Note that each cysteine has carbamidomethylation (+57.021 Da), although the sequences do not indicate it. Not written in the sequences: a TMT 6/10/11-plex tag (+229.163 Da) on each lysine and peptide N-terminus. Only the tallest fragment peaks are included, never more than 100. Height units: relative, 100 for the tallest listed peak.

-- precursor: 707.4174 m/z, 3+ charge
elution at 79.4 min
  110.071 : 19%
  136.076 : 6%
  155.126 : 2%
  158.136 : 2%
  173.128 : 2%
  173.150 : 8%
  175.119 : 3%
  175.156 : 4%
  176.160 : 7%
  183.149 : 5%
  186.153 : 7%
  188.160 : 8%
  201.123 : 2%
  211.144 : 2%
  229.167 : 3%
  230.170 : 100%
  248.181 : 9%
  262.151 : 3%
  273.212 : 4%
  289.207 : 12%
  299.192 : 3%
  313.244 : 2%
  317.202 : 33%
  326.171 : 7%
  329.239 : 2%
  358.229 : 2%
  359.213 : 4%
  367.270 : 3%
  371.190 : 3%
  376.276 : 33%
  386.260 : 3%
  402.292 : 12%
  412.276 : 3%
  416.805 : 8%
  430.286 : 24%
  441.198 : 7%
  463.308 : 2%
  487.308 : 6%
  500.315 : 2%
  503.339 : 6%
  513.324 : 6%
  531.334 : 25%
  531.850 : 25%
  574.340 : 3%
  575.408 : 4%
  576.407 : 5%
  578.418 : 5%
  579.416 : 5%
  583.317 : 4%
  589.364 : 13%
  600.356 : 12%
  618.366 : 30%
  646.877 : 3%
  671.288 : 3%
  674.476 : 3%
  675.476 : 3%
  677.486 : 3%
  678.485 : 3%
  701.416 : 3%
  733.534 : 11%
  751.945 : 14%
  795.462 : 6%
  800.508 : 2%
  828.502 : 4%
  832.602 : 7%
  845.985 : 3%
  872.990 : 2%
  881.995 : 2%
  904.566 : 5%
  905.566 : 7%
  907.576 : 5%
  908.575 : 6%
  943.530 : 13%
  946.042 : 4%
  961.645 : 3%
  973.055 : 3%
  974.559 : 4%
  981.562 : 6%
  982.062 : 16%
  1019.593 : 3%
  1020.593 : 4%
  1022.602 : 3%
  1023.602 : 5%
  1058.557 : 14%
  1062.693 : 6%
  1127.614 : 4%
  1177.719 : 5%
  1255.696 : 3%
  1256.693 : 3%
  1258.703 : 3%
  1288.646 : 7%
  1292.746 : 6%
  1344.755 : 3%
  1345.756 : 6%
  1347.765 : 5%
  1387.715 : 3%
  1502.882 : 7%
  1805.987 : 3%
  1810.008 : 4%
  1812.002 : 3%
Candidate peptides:
- SLTSPLDDTEVKK (0.99)
Modifications: only the fixed ones
Molecular formula: C85[13C]12H165N18[15N]3O30
Share of listed intensity explained: 65%
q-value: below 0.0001
Protein match: Vesicle-associated membrane protein-associated protein B (Vapb, Q9QY76)
Position in protein: 156-168
Taxon: Mus musculus
What each peak is: cleaved tag = 230.17, y(1) = 376.28, b(1) = 317.20, b(4) = 618.37, b(3) = 531.33, y(5)^2 = 531.85, b(2) = 430.29, b(8) = 1058.56, y(9)^2 = 751.95, y(6)^2 = 589.36, b(7) = 943.53, b(4)-H2O = 600.36, a(1) = 289.21, a(2) = 402.29, y(2) = 733.53, y(3)^2 = 416.81, int PLD = 326.17, y(9) = 1502.88, b(10) = 1288.65, int PLDD = 441.20, y(3) = 832.60, y(7) = 1292.75, a(3) = 503.34, y(10)^2 = 795.46, y(5) = 1062.69, b(3)-H2O = 513.32, int PL-CO = 183.15, y(6) = 1177.72, b(6) = 828.50, y(4) = 961.65, y(11)^2 = 845.99, y(7)^2 = 646.88, y(2)^2 = 367.27, int PLDDTE = 671.29, b(2)-H2O = 412.28, b(11) = 1387.72, prec-H2O^3 = 701.42, b(12)^2 = 872.99, int PL = 211.14, a(6) = 800.51

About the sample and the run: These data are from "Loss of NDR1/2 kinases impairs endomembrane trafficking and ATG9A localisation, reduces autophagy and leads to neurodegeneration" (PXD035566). Origin (species): Mus musculus. Recorded for this sample: strain: C57BL/6J background; material: hippocampus; time: postnatal day 20; extract: total proteome (phospho-enrichment flow-through), high-pH reversed-phase fraction; tmt mix: 5 control and 5 Ndr1/2 double knockout hippocampi; fraction: high-pH fraction 4. The enzyme used for digestion was trypsin. Measured on Orbitrap Eclipse (HCD).